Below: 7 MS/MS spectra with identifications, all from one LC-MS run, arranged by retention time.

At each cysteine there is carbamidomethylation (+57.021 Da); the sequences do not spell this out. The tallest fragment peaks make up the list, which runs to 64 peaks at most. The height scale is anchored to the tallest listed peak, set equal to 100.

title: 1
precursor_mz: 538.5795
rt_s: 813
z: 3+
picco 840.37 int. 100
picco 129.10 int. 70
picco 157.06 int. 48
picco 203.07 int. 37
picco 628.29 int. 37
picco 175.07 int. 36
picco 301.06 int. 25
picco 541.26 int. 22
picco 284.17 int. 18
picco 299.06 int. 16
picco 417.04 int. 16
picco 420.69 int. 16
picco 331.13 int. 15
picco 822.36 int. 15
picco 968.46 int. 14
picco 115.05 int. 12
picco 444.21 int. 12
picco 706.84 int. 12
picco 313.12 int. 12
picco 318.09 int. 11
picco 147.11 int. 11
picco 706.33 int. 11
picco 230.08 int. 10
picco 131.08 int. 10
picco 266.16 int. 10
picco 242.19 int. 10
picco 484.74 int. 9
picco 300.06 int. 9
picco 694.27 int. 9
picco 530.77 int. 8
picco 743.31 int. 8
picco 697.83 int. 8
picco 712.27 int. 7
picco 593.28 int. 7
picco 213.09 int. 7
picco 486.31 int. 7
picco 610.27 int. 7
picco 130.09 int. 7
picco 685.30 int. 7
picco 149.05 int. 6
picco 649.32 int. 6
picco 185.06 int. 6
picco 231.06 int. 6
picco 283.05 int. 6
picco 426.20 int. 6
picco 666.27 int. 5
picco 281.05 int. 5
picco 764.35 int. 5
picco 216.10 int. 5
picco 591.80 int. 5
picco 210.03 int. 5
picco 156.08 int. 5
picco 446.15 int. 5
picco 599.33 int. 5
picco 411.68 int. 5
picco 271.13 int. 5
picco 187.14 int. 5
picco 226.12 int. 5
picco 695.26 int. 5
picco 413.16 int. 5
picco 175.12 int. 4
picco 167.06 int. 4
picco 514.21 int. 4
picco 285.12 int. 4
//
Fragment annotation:
129.10: y1-H2O
130.09: y1-NH3
147.11: y1
175.07: a2
185.06: b2-H2O
203.07: b2
213.09: internal PD
216.10: internal NT
230.08: internal DN
231.06: internal DD
242.19: internal LK
266.16: y2-H2O
271.13: y4^2+
284.17: y2
313.12: internal DNT-H2O
318.09: b3
331.13: internal DNT
411.68: y7-H2O^2+
420.69: y7^2+
444.21: y3
446.15: internal DDNT
484.74: y8^2+
541.26: y4
591.80: y10^2+
610.27: y5-H2O
628.29: y5
706.33: y12^2+
706.84: y12^2+ isotope
743.31: y6
822.36: y7-H2O
840.37: y7
968.46: y8
Potential peptides:
1. SDDNTLKPDSPCHK [almost certain, 99%]

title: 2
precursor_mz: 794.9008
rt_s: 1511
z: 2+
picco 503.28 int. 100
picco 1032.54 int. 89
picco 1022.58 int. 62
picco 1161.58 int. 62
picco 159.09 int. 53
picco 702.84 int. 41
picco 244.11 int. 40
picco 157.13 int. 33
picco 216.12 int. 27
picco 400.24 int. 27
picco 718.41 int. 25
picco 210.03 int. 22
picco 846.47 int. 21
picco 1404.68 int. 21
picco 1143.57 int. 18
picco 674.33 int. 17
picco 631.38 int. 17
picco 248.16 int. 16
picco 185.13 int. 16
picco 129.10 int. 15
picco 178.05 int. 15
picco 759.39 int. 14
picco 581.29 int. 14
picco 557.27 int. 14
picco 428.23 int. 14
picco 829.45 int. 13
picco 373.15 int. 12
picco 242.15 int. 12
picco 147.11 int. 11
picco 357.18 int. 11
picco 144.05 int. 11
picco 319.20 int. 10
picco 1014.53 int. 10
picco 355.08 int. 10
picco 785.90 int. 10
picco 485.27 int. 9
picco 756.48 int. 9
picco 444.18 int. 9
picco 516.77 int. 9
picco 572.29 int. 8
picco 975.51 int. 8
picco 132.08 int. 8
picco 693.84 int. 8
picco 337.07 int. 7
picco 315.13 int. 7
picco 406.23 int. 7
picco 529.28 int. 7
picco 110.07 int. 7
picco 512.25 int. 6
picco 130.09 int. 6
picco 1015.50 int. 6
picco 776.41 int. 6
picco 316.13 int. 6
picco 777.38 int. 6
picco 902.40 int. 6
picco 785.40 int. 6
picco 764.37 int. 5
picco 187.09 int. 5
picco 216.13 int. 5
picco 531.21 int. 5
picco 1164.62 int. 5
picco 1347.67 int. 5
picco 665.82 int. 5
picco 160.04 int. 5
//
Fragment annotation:
129.10: y1-H2O
130.09: y1-NH3
147.11: y1
157.13: a2
159.09: imm W
185.13: b2
216.12: internal GW-CO
216.13: internal SK
242.15: b3
244.11: internal GW
248.16: y2
315.13: internal GEQ
316.13: internal WE
319.20: y3
373.15: internal GWE
400.24: a4
406.23: y4
428.23: b4
485.27: y5-H2O
503.28: y5
516.77: y10^2+
529.28: a5
557.27: b5
572.29: y11-H2O^2+
581.29: y11^2+
631.38: y6
665.82: y12-NH3^2+
674.33: y12^2+
693.84: y13-H2O^2+
702.84: y13^2+
718.41: y7
759.39: y14^2+
785.90: prec-H2O^2+
829.45: y8-NH3
846.47: y8
975.51: y9
1014.53: y10-H2O
1015.50: y10-NH3
1032.54: y10
1143.57: y11-H2O
1161.58: y11
1347.67: y12
1404.68: y13
Potential peptides:
1. ALGWEGEQSKPSATK [almost certain, 99%]

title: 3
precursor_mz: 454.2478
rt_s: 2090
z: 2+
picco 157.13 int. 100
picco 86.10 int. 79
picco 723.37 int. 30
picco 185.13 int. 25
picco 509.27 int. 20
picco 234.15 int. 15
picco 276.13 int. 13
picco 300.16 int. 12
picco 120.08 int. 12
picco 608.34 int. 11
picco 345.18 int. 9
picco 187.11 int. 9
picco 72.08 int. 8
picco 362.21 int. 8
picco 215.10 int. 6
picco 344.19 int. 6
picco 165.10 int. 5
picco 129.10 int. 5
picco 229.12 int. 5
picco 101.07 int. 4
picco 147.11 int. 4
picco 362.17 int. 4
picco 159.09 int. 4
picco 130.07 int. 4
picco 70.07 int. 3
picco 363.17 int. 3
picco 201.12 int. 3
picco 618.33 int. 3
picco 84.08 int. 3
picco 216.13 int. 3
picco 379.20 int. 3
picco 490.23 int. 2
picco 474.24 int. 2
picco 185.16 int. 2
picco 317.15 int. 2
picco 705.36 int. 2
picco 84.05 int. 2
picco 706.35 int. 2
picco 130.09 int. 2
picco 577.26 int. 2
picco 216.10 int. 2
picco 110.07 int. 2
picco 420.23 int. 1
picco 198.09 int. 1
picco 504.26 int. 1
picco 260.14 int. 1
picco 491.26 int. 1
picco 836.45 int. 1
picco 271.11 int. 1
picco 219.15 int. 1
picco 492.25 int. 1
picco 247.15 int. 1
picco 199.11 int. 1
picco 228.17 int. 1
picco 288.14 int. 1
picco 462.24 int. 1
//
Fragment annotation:
72.08: imm V
84.05: imm Q-NH3
84.08: imm K-NH3
86.10: imm L/I
101.07: imm Q
120.08: imm F
129.10: y1-H2O
130.09: y1-NH3
147.11: y1
157.13: a2
185.13: b2
187.11: internal DV-CO
198.09: internal QS-H2O
201.12: internal LD-CO
215.10: internal DV
216.10: internal QS
216.13: y2-H2O
219.15: internal VF-CO
229.12: internal LD
234.15: y2
247.15: internal VF
276.13: internal FQ
300.16: b3
344.19: y3-H2O
345.18: y3-NH3
362.17: internal DVF
363.17: internal FQS
462.24: internal VFQS
490.23: internal DVFQ
491.26: y4-H2O
492.25: y4-NH3
509.27: y4
608.34: y5
705.36: y6-H2O
706.35: y6-NH3
723.37: y6
836.45: y7
Potential peptides:
1. ALDVFQSK [almost certain, 99%]

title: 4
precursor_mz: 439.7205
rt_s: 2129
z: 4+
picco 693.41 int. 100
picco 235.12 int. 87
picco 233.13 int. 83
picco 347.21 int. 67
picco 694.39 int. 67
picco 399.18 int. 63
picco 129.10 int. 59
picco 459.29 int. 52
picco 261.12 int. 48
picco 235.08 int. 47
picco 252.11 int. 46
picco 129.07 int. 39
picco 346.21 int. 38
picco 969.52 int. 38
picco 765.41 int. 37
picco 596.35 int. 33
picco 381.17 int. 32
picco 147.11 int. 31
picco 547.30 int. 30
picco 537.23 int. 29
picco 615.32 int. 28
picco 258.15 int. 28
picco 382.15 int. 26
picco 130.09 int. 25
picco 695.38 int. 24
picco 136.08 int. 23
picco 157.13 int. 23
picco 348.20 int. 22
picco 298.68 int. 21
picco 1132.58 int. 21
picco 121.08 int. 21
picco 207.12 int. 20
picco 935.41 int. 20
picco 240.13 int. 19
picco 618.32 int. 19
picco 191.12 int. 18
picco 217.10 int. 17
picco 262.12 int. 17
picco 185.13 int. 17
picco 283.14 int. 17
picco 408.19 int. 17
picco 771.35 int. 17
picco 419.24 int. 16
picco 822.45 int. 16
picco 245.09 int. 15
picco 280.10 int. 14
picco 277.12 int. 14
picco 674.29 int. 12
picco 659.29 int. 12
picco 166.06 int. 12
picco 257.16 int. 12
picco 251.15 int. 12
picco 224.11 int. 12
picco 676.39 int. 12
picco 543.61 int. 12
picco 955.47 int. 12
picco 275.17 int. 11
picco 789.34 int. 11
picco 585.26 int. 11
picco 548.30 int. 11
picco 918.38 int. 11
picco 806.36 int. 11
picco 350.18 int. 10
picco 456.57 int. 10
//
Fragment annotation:
129.07: b2
129.10: y1-H2O
130.09: y1-NH3
136.08: imm Y
147.11: y1
257.16: y2-H2O
258.15: y2-NH3
275.17: y2
298.68: y5^2+
346.21: y3
347.21: y6^2+
348.20: internal PHL
399.18: internal FNH
408.19: internal PYF
419.24: internal PHLA
459.29: y4
537.23: internal PYFE
547.30: internal PHLAQ
596.35: y5
615.32: y10^2+
693.41: y6
771.35: internal PYFEPH
822.45: y7
969.52: y8
1132.58: y9
Potential peptides:
1. GAFNHPYFEPHLAQK [almost certain, 99%]

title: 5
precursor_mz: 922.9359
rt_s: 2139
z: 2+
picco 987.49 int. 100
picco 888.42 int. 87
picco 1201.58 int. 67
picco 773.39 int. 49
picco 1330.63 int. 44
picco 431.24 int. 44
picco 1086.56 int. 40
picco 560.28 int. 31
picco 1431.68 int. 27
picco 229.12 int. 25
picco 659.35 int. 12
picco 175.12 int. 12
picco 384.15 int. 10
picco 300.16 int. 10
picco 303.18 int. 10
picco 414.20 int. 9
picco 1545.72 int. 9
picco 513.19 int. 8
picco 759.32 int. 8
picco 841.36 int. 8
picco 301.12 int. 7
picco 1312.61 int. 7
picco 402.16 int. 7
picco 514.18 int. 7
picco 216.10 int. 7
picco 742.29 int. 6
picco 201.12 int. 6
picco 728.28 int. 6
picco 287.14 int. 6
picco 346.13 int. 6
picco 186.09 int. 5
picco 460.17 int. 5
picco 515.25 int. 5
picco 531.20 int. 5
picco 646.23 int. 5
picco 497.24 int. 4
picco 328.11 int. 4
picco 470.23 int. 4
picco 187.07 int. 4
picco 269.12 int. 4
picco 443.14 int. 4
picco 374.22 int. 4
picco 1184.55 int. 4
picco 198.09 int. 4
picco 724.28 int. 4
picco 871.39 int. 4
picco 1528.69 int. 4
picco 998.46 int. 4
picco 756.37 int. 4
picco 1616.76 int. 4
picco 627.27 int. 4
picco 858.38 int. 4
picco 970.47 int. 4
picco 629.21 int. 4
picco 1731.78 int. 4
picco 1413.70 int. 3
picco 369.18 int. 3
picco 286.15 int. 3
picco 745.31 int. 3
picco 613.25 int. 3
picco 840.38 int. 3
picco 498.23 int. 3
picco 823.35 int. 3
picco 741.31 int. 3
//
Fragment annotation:
175.12: y1
186.09: internal AN
187.07: internal DA
198.09: internal NT-H2O
201.12: a2
216.10: internal NT
229.12: b2
269.12: internal ANT-H2O
286.15: y2-NH3
287.14: internal ANT
300.16: b3
301.12: internal DAN
303.18: y2
328.11: internal TED-H2O
346.13: internal TED
374.22: y3
402.16: internal DANT
414.20: b4
431.24: y4
460.17: internal NTED
497.24: b5-H2O
515.25: b5
560.28: y5
627.27: b6-NH3
659.35: y6
741.31: b7-H2O
742.29: b7-NH3
756.37: y7-NH3
759.32: b7
773.39: y7
840.38: b8-H2O
841.36: b8-NH3
858.38: b8
871.39: y8-NH3
888.42: y8
970.47: y9-NH3
987.49: y9
1086.56: y10
1184.55: y11-NH3
1201.58: y11
1312.61: y12-H2O
1330.63: y12
1431.68: y13
1528.69: y14-NH3
1545.72: y14
1616.76: y15
1731.78: y16
Potential peptides:
1. IDANTEDVVDNVEGAQR [almost certain, 99%]

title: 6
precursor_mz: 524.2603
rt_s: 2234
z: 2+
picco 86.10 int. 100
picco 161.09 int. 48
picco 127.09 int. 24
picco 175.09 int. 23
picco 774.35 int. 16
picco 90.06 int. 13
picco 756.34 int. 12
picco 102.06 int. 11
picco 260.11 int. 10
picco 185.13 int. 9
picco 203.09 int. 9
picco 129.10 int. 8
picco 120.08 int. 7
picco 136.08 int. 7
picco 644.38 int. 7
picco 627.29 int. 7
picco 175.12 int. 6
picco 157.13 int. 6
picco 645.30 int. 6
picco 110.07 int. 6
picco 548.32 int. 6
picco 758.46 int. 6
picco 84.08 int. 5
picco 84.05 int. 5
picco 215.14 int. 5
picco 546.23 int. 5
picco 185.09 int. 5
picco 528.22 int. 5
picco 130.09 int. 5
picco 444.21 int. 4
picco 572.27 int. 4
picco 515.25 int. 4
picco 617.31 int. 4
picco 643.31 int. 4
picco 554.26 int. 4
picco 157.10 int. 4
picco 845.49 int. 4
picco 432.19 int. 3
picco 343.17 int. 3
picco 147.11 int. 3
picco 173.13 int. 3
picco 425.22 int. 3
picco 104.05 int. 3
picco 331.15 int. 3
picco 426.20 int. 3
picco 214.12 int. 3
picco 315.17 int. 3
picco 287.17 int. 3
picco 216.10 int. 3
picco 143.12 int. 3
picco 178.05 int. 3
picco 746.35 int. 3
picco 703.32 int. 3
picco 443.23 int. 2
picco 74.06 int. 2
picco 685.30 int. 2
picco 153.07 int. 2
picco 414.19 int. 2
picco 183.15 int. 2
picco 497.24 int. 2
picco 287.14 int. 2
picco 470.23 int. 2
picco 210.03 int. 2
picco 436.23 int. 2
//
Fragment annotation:
74.06: imm T
84.05: imm E-H2O
86.10: imm L/I
90.06: y1
102.06: imm E
104.05: imm M
129.10: internal GV-CO
157.10: internal GV
157.13: internal IA-CO
161.09: y2
175.09: a2
185.13: internal IA
203.09: b2
214.12: internal GGV
216.10: internal TGG
260.11: b3
287.14: internal GATG
315.17: internal TGGV
331.15: b4
432.19: b5
528.22: b7-H2O
546.23: b7
617.31: a8
627.29: b8-H2O
645.30: b8
746.35: a9
756.34: b9-H2O
774.35: b9
Potential peptides:
1. AMGATGGVEIAA [almost certain, 99%]

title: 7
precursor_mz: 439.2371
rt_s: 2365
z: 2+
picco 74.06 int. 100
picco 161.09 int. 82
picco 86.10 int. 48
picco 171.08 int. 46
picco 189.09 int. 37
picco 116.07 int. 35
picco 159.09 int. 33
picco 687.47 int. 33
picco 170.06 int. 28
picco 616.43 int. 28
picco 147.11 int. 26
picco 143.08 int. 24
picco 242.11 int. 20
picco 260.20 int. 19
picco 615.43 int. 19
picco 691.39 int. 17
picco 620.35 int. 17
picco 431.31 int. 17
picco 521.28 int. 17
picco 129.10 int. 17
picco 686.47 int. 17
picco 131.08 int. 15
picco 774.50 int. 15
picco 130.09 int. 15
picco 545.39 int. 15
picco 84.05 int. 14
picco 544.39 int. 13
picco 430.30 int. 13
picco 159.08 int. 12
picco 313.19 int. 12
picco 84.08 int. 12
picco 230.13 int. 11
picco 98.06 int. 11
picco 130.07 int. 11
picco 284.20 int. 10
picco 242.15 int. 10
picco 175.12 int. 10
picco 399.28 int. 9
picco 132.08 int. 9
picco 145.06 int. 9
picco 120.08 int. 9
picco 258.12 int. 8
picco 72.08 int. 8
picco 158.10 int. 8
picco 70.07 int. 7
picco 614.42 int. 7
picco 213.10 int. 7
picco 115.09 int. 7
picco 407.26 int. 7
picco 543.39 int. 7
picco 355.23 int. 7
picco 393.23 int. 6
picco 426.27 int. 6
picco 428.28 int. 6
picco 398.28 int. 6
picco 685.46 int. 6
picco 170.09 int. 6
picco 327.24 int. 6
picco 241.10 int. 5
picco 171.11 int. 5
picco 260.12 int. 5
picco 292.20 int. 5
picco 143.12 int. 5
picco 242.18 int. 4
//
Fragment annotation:
72.08: imm V
84.05: imm Q-NH3
120.08: imm F
159.09: imm W
175.12: y1
230.13: a2
258.12: b2
393.23: y3
521.28: y4
620.35: y5
691.39: y6
Potential peptides:
1. WAVQAFR [highly likely, 90%]

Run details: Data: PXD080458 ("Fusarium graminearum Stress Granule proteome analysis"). Sample origin: Fusarium graminearum. The study characterises heat shock-induced stress granule-like structures in the wheat pathogen Fusarium graminearum, using purification followed by RNA-seq and proteomics. Proteins in the stress granule-enriched fraction were compared with whole-cell lysate under heat shock to find putative stress granule components, such as the mRNA export factor FgYra1. Sample conditions: extract: stress granule-enriched fraction. enzyme=trypsin. Spectrometer: Q Exactive.